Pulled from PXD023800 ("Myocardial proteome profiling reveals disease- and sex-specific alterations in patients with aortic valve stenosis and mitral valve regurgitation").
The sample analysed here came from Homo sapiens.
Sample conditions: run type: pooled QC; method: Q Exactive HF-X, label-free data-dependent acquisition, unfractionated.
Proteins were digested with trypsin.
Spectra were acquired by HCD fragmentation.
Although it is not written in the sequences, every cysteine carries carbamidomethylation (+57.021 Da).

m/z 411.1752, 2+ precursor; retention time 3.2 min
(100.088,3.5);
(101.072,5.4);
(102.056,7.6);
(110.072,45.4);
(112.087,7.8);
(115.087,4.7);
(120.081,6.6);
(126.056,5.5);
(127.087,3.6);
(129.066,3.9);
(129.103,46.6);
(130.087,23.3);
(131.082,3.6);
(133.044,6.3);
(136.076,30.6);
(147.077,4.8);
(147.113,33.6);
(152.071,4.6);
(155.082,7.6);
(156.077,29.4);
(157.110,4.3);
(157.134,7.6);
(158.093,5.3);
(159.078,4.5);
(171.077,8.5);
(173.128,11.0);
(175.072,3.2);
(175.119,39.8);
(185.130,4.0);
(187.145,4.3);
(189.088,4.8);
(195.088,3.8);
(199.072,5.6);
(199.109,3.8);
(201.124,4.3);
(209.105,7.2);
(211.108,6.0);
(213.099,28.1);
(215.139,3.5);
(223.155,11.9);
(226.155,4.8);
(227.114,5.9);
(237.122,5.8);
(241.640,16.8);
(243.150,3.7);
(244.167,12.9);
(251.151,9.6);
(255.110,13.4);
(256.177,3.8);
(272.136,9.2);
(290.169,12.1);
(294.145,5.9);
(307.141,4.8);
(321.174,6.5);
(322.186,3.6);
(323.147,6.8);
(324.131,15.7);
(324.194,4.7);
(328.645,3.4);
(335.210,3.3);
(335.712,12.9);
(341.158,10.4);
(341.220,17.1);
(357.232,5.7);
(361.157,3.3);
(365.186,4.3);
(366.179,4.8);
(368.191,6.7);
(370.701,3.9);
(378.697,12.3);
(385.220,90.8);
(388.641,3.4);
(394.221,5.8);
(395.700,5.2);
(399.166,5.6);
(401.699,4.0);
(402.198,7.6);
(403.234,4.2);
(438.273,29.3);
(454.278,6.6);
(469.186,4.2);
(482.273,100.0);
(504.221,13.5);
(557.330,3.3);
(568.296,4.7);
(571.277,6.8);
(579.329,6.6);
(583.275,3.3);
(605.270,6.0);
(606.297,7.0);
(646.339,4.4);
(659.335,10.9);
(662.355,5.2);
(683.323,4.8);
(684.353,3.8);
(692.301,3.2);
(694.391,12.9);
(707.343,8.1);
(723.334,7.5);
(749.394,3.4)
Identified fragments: y1 156.077, y2 213.099, y3 341.158, y4 504.221, y5 605.270, y6 692.301, y2-H2O 195.088, y3-H2O 323.147, y3-NH3 324.131, b2-H2O 199.072, a1 102.056, a2 189.088, immonium Q 101.072, immonium H 110.072, immonium Y 136.076
Match: ESTYQGH (95%)
PTMs: none
Calculated mass: 820.3351 Da
Error: +0.9 ppm
Intensity explained: 20%
Bonds covered: 6 of 6
Organism: Homo sapiens
Measured neutral mass: 820.336 Da
Specificity: one end was not made by the enzyme